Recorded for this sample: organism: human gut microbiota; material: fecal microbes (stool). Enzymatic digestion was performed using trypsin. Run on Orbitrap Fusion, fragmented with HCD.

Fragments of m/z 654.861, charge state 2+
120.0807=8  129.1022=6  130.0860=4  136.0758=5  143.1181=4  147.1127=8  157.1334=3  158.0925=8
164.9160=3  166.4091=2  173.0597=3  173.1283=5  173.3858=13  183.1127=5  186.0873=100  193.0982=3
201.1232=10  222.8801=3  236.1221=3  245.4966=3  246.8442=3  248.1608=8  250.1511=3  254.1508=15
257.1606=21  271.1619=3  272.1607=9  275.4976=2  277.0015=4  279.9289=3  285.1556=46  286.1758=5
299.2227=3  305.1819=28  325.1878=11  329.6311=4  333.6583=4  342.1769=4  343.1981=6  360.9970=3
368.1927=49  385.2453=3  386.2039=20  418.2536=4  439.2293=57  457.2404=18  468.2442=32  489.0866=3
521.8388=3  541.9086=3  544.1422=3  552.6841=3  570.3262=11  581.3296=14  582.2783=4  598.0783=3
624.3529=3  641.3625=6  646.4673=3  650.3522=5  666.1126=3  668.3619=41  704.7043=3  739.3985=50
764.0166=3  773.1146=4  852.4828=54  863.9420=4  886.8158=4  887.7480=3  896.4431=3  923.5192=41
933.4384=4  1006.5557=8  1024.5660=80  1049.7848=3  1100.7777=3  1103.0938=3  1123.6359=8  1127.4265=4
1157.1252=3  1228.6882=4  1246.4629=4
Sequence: [+43.0058]-AAVTALASLYGTK
P(correct): 0.90
PTMs: carbamylation on the N-terminus | Explained intensity: 81% | Bonds covered: 11 of 12 | Observed mass: 1307.707 Da | Order not shown by the fragments: A1-A2
Peak identities:
129.1022  y1-H2O
130.0860  y1-NH3
136.0758  imm(Y)
147.1127  y1
158.0925  a2
173.1283  int(VT-CO)
183.1127  int(VT-H2O)
186.0873  b2
201.1232  int(VT)
248.1608  y2
254.1508  int(AVT-H2O)
257.1606  a3
272.1607  int(AVT)
285.1556  b3
286.1758  int(TAL)
305.1819  y3
343.1981  int(AVTA)
368.1927  b4-H2O
385.2453  int(VTAL)
386.2039  b4
439.2293  b5-H2O
457.2404  b5
468.2442  y4
570.3262  b6
581.3296  y5
641.3625  b7
650.3522  y6-H2O
668.3619  y6
739.3985  y7
852.4828  y8
923.5192  y9
1006.5557  y10-H2O
1024.5660  y10
1123.6359  y11